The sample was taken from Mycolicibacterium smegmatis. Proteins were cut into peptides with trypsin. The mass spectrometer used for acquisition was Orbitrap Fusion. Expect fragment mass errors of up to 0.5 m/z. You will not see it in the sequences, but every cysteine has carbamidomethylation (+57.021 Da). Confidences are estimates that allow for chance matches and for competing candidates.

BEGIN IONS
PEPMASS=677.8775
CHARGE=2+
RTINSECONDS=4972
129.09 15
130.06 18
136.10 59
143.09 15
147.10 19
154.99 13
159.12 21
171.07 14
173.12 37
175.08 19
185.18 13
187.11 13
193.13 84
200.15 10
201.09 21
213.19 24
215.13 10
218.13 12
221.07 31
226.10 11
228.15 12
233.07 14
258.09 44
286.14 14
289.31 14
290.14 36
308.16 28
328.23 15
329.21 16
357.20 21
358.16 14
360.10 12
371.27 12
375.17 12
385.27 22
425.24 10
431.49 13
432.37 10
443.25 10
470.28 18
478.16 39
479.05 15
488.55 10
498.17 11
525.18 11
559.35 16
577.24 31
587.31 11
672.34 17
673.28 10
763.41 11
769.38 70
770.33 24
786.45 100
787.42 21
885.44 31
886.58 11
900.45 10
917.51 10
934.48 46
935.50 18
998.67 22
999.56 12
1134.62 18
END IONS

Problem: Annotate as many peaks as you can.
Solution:
* 143.09 = b2
* 159.12 = Imm-W
* 175.08 = y1
* 258.09 = b3
* 329.21 = a4
* 357.20 = b4
* 375.17 = y3
* 443.25 = y7++
* 470.28 = b5
* 672.34 = y5-NH3
* 769.38 = y6-NH3
* 770.33 = y6-NH3 13C
* 786.45 = y6
* 787.42 = y6 13C
* 885.44 = y7
* 886.58 = y7 13C
* 998.67 = y8
* 999.56 = y8 13C

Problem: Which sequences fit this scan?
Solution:
1) AADVLVPQWISR	99%

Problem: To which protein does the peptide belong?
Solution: Short-chain dehydrogenase/reductase SDR (MSMEI_1718, I7F9D7), residues 115 to 126.

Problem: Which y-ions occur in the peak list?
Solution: y1, y3, y6, y7 and y8.